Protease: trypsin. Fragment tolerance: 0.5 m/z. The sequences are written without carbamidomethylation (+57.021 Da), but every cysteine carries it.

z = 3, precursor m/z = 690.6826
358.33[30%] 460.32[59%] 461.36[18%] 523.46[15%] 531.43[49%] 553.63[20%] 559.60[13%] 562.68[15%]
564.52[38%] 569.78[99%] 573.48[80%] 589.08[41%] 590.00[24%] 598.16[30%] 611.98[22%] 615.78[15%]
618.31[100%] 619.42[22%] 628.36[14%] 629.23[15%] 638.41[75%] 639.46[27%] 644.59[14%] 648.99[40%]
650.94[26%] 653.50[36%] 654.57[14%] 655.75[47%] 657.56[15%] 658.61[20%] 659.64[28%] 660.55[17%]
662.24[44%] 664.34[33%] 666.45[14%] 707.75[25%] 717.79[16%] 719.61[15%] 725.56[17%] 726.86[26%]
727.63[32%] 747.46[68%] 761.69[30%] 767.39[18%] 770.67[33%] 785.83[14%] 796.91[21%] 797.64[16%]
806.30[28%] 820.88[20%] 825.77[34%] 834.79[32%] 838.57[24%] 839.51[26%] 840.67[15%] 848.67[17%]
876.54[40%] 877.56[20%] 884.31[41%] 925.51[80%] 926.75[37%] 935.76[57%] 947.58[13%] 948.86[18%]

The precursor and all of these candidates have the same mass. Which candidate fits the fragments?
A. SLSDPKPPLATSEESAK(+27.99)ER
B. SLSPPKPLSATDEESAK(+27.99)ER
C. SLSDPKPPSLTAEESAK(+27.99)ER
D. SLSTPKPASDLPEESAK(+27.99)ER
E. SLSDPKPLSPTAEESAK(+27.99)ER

It is E, SLSDPKPLSPTAEESAK(+27.99)ER. Matches among the b and y ions: 17 for A, 15 for B, 19 for C, 14 for D and 22 for E.

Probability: 90%
Peaks accounted for:
mz,ion
460.32,y3
531.43,y4
618.31,y5
747.46,y6
876.54,y7
947.58,y8
573.48,y10++
834.79,y15++
935.76,y17++
628.36,b6
725.56,b7
838.57,b8
925.51,b9
562.68,b11++
598.16,b12++
726.86,b14++
770.67,b15++
806.30,b16++
884.31,b17++
948.86,b18++
461.36,y3 isotope
619.42,y5 isotope
877.56,y7 isotope